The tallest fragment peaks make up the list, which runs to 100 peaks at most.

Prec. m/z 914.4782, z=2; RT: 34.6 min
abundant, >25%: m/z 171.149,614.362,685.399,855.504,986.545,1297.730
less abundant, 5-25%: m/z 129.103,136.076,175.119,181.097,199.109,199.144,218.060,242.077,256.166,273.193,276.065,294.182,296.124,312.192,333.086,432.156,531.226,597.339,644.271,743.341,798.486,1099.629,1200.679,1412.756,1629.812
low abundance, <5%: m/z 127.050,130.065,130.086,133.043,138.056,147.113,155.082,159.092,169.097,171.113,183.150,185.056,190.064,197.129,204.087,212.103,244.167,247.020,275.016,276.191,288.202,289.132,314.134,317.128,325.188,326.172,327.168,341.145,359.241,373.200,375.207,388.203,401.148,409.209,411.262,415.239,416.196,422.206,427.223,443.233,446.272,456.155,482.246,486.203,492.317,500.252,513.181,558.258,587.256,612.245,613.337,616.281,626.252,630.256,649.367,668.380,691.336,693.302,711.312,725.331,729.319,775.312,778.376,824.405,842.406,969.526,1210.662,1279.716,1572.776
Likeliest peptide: VVGC[+57.0215]DPTIMGIAPASAIR
Assignment confidence: almost certain, 99%
Mods: carbamidomethylation on C4; Chemical formula: C78H134N22O24S2; Monoisotopic mass: 1826.9383 Da; Mass error: +2.0 ppm; Bond coverage: 15 of 17; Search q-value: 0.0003; Source protein: Acetyl-CoA C-acetyltransferase (M513_10372, A0A085NEL3); Location: 283-300; Species: Trichuris suis; Measured neutral mass: 1826.942 Da; Residues whose order the peaks leave open: P13-A14
Matched peaks:
175.119  y1
288.202  y2
359.241  y3
446.272  y4
614.362  y6
685.399  y7
798.486  y8
855.504  y9
986.545  y10
1099.629  y11
1200.679  y12
1297.730  y13
649.367  y13(2+)
1412.756  y14
1572.776  y15
1629.812  y16
199.144  b2
256.166  b3
416.196  b4
531.226  b5
729.319  b7
842.406  b8
597.339  y6-17
969.526  y10-17
1279.716  y13-18
711.312  b7-18
171.149  a2
388.203  a4
169.097  int AP
171.113  int GI
181.097  int PT-18
190.064  int GC[+57.0215]-28
199.109  int PT
218.060  int GC[+57.0215]
276.065  int C[+57.0215]D
294.182  int PTI-18
296.124  int DPT-18
312.192  int PTI
314.134  int DPT
317.128  int VGC[+57.0215]
327.168  int APAS
333.086  int GC[+57.0215]D
415.239  int IMGI
432.156  int VGC[+57.0215]D
443.233  int PTIM
500.252  int PTIMG
613.337  int PTIMGI
133.043  Imm-C(cam)

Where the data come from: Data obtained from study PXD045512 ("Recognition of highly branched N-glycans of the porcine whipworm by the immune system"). Sample source (organism): Trichuris suis. Digestion: trypsin. The mass spectrometer was Q Exactive.